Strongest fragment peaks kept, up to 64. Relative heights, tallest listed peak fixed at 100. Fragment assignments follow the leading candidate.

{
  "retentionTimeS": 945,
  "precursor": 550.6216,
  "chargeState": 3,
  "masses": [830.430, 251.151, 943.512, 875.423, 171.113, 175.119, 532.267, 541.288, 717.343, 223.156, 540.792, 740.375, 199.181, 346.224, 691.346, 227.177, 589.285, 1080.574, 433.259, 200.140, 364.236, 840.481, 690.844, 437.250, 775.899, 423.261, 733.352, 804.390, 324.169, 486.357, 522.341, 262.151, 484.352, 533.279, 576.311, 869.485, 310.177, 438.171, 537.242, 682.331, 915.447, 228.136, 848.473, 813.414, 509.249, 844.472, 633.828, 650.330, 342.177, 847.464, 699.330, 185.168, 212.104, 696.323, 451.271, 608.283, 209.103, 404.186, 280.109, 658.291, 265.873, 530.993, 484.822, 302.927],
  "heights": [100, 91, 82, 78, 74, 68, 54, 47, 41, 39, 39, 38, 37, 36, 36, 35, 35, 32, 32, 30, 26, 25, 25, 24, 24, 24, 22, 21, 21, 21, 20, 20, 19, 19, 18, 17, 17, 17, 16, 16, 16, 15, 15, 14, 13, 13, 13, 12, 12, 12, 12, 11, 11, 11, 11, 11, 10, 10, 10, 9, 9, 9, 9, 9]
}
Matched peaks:
| m/z | ion |
|---|---|
| 175.119 | y1 |
| 589.285 | y4 |
| 717.343 | y5 |
| 830.430 | y6 |
| 943.512 | y7 |
| 1080.574 | y8 |
| 540.792 | y8²⁺ |
| 576.311 | y9²⁺ |
| 633.828 | y10²⁺ |
| 690.844 | y11²⁺ |
| 740.375 | y12²⁺ |
| 775.899 | y13²⁺ |
| 171.113 | b2 |
| 682.331 | y11-NH3²⁺ |
| 364.236 | HLL internal |
| 438.171 | NDAH internal |
| 541.288 | y8²⁺ iso1 |
| 691.346 | y11²⁺ iso1 |
Sequence: VAVNDAHLLQYNHR (confidence 99%)
PTMs: none; Calculated monoisotopic mass: 1648.8434 Da; Error: -0.3 ppm; Matched intensity: 43%; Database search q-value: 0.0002; Observed mass: 1648.843 Da; Stretches of unproven order: Y11-H13

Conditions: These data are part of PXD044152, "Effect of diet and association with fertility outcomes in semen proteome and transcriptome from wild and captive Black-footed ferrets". Source species: Mustela nigripes. Semen from wild and captive black-footed ferrets kept on different diets (wild prairie dog diet, control horsemeat diet, vitamin E supplemented diet, carcass diet) was profiled by proteomics and transcriptomics to explore links between diet, captivity and fertility. For proteomics, semen from animals of the same diet group was pooled because protein amounts were small. Semen pellets lysed in RIPA buffer with protease/phosphatase inhibitors; S-Trap tryptic digestion; C18 nanoLC (60 min) on Orbitrap Exploris 480, data-dependent top-30 HCD acquisition; label-free quantification with MSFragger/IonQuant. Protease: trypsin.